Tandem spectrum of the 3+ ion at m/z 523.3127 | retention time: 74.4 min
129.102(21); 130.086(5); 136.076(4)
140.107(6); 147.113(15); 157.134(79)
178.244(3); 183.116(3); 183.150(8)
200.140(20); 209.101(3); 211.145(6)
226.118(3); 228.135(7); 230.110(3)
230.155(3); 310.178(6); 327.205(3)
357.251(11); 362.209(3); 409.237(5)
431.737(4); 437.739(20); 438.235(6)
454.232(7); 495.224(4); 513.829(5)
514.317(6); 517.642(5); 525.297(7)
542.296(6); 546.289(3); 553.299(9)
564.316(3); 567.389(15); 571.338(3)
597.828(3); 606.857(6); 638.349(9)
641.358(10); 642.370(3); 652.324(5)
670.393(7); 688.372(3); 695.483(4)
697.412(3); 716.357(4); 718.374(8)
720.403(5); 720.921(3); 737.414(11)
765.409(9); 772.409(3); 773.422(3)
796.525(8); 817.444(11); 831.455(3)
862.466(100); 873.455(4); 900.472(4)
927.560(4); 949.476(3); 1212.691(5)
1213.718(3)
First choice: KNIADVMTKPLPIK
Posterior probability: 99%
PTMs: none
Elemental formula: C71H126N18O19S
Share of listed intensity explained: 25%
Bond coverage: 9 of 13
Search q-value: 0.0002
Order not shown by the fragments: K1-I3, P10-L11, P12-I13
Explained peaks: 129.102 y1-H2O, 130.086 y1-NH3, 147.113 y1, 226.118 b2-NH3, 327.205 TKP internal, 357.251 y3, 513.829 y9++, 517.642 parent-NH3+++, 542.296 b5, 567.389 y5, 571.338 y10++, 597.828 b11-NH3++, 606.857 y11++, 641.358 b6, 695.483 y6, 772.409 b7, 796.525 y7, 873.455 b8, 927.560 y8, 1212.691 y11

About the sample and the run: Experimental condition: organism: Saccharomyces cerevisiae. Peptides were produced with trypsin as the protease. The spectra were recorded with HCD fragmentation.